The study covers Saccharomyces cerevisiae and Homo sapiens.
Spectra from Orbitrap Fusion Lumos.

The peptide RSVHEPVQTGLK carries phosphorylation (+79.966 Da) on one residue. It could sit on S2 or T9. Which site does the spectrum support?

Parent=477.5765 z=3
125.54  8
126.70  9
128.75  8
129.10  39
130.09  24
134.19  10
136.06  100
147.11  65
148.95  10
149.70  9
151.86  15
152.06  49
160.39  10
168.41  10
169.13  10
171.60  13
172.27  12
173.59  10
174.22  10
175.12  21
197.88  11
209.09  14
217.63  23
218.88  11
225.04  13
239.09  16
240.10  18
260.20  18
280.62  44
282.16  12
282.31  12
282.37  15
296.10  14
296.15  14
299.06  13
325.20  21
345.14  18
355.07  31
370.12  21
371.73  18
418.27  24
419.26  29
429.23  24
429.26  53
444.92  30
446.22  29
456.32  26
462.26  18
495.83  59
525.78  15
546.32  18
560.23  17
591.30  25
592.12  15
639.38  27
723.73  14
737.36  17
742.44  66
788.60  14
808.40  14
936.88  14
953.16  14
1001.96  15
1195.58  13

The modification must be on S2, not on T9, to fit b4^2+ at 280.62, y4 at 418.27 and y7 at 742.44. The position is S2, as in RS[Phospho]VHEPVQTGLK.

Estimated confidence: 99%
Peak identities: 742.44 = y7; 147.11 = y1; 280.62 = b4^2+; 129.10 = y1-H2O; 444.92 = prec-H3PO4^3+; 591.30 = b5-H3PO4; 418.27 = y4; 130.09 = y1-NH3; 325.20 = b3-H3PO4; 546.32 = y5; 371.73 = y7^2+; 345.14 = b5^2+; 462.26 = b4-H3PO4; 260.20 = y2; 560.23 = b4; 296.15 = b5-H3PO4^2+